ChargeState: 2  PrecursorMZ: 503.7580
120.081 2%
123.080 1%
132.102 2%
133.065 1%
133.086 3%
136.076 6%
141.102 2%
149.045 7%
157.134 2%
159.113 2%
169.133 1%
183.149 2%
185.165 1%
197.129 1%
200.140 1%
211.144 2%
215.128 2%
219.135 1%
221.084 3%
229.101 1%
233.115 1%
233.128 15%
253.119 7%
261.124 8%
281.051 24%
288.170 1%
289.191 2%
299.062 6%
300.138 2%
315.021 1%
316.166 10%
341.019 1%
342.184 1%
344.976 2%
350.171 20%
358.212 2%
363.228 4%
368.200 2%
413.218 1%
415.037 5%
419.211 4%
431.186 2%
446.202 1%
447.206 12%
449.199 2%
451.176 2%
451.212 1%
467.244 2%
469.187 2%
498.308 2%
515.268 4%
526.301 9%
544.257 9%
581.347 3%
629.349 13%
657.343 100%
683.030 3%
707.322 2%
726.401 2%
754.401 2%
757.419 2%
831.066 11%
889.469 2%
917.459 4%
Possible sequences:
  MPAFPLPYA [firm]
Modifications: none | Chemical formula: C50H71N9O11S | Monoisotopic mass: 1005.4994 Da | Precursor mass error: +2.1 ppm | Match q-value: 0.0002 | Protein: Hepatocyte growth factor-regulated tyrosine kinase substrate (HGS, O14964) | Position in protein: 560-568 | Organism: Homo sapiens | Stretches of unproven order: M1-P2
Marked peaks:
657.343	b6
350.171	y3
233.128	int PY-28
629.349	a6
447.206	b4
316.166	int PAF
526.301	int PAFPL
544.257	b5
261.124	int PY
253.119	y2
136.076	imm. Y
419.211	a4
917.459	b8
300.138	b3
120.081	imm. F
358.212	int FPL
754.401	b7
211.144	int PL
183.149	int PL-28
889.469	a8
726.401	a7
229.101	b2
413.218	int PAFP

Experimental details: Species: Homo sapiens. Recorded for this sample: material: primary tumor tissue (large intestine); clinical group: mucinous adenocarcinoma; extract: HLA class I peptides (W6/32 immunoprecipitation). No digest: the peptides were measured without adding a protease. Data acquired on Orbitrap Ascend.